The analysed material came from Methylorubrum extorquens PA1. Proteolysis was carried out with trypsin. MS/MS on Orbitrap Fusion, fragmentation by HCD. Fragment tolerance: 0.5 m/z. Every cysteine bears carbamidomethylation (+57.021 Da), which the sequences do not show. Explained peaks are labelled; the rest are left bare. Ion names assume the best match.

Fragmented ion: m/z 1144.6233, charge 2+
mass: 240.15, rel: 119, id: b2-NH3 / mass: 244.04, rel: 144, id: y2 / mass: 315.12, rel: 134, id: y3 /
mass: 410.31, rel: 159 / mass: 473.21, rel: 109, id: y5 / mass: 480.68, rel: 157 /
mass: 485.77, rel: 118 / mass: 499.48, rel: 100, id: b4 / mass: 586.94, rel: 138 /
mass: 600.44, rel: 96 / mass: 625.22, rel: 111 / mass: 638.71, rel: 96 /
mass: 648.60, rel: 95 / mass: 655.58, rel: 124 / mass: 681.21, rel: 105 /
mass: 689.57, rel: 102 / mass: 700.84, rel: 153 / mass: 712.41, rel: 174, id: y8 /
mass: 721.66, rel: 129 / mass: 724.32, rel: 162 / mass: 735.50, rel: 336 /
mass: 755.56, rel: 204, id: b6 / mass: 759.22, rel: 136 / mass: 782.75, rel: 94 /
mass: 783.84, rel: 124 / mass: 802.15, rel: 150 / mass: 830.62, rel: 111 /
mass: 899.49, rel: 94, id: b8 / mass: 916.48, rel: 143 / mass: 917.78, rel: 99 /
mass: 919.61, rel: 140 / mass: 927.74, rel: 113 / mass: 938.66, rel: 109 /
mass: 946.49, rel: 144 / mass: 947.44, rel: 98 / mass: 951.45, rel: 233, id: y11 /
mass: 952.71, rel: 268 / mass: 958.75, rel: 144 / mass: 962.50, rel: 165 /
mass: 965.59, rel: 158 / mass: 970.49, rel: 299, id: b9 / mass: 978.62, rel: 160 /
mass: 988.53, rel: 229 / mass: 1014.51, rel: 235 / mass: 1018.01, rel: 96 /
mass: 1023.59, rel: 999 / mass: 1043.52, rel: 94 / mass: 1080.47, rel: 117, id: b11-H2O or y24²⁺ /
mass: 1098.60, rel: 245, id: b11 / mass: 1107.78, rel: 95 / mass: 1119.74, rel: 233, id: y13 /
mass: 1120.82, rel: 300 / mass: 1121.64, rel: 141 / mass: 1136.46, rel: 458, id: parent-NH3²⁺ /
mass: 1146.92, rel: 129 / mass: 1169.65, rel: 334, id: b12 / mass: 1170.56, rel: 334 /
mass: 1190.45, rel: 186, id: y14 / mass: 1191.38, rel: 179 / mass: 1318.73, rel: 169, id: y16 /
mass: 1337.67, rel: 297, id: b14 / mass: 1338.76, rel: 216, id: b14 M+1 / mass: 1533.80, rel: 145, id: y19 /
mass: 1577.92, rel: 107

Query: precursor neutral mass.
With 1.00728 as the proton mass, (m/z − 1.00728) × 2 = 2287.232 Da.

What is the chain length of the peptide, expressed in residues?
Number of residues: 25.

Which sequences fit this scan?
#1 KKLEQQGSAGAAPAPAAPAASAAPK - very strong, 99%

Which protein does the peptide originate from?
Invasion-associated locus B family protein (BK022_24090, A0A1S1P127), residues 243 to 267.